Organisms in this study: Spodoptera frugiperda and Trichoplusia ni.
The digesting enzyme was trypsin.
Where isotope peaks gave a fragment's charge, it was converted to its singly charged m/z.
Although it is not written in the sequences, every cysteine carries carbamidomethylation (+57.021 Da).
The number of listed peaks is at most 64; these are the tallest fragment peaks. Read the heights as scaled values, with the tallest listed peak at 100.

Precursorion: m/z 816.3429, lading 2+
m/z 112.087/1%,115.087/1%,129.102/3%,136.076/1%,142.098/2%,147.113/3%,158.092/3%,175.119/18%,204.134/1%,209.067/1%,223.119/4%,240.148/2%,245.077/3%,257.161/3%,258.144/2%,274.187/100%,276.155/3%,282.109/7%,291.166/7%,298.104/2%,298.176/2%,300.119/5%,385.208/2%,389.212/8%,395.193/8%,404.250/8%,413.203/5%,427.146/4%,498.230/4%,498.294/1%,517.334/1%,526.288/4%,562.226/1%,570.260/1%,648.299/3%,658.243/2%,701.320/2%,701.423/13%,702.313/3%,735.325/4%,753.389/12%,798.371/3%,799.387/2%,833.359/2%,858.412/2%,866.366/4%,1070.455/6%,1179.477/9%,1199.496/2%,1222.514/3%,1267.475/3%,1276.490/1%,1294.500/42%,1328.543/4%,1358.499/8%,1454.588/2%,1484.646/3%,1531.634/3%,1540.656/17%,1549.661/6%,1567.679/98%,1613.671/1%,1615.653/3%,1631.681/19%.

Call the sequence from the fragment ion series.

The neutral mass calculated from the precursor m/z 816.3429 and charge 2+ is 1630.671 Da.

Take water plus a proton (19.018) as the start and read the y series from the C-terminus:
y1 175.119: +156.101 = R
y2 274.187: +99.068 = V
y3 389.212: +115.025 = D
y? 648.299: +259.087 = possibly C(+57.02) + V, or M + Q
y? 735.325: +87.026 = S
y? 866.366: +131.041 = M
y? 1070.455: +204.089 = possibly F + G
y? 1199.496: +129.041 = E
y? 1328.543: +129.047 = E
y? 1484.646: +156.103 = R
From the last y ion to the intact peptide (MH+): 147.03 = M(+15.99)

b ladder, read from the N-terminal end, beginning with a proton (1.007):
b? 562.226: +561.219 = residues not identified by this step
b? 1358.499: +796.273 = residues not identified by this step
From the final b ion to the whole peptide (MH+ minus water): 255.17 = possibly R + V

From these steps alone: M[Oxidation]REE[204.089]MS[259.087]DVR.

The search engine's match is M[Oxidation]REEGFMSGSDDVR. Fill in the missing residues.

204.089 Da is GF, whose residues add up to 204.090.
259.087 Da is GSD, whose residues add up to 259.080.
The peptide's calculated mass is 1630.672 Da.

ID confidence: confident
Labelled peaks: y1 at 175.119 | y2 at 274.187 | y3 at 389.212 | y6 at 648.299 | y7 at 735.325 | y8 at 866.366 | y10 at 1070.455 | y11 at 1199.496 | y12 at 1328.543 | y13 at 1484.646 | b4 at 562.226 | b12 at 1358.499 | y1-NH3 at 158.092 | y2-NH3 at 257.161 | b4-CH4SO at 498.230 | b7-CH4SO at 833.359 | b11-CH4SO at 1179.477 | b12-CH4SO at 1294.500 | p at 1631.681 | immonium R-NH3 at 112.087